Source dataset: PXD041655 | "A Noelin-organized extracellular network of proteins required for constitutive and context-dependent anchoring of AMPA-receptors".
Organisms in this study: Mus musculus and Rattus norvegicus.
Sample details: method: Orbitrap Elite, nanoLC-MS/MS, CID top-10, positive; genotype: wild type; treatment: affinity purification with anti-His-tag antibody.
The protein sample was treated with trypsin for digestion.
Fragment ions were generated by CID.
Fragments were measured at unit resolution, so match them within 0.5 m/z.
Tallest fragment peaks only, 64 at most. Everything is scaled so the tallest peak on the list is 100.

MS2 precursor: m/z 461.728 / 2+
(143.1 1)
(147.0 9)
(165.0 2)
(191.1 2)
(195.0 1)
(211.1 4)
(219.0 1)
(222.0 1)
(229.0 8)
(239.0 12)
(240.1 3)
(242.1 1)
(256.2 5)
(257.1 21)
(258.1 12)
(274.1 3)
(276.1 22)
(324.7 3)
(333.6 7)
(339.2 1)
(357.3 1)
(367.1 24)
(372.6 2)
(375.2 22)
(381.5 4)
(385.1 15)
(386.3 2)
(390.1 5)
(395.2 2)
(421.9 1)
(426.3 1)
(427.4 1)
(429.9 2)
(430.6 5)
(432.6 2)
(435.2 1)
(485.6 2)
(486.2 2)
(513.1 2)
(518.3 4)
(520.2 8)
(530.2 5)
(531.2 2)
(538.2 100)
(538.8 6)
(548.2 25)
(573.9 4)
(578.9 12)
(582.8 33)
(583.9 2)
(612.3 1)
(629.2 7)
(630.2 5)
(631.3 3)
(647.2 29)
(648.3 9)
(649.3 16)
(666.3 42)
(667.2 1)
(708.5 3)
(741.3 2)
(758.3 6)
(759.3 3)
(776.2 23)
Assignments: 147.0 is y1 +K | 276.1 is y2 +E | 375.2 is y3 +V | 538.2 is y4 +Y | 666.3 is y5 +Q | 333.6 is y5^2 | 390.1 is y6^2 +L | 257.1 is b2 +[Formyl]-DL | 385.1 is b3 +Q | 548.2 is b4 +Y | 647.2 is b5 +V | 776.2 is b6 +E | 649.3 is y5-17 | 239.0 is b2-18 | 367.1 is b3-18 | 530.2 is b4-18 | 629.2 is b5-18 | 758.3 is b6-18 | 229.0 is a2 | 648.3 is b5 isotope | 667.2 is y5 isotope
Peptide call: [Formyl]-DLQYVEK
How sure: 0.75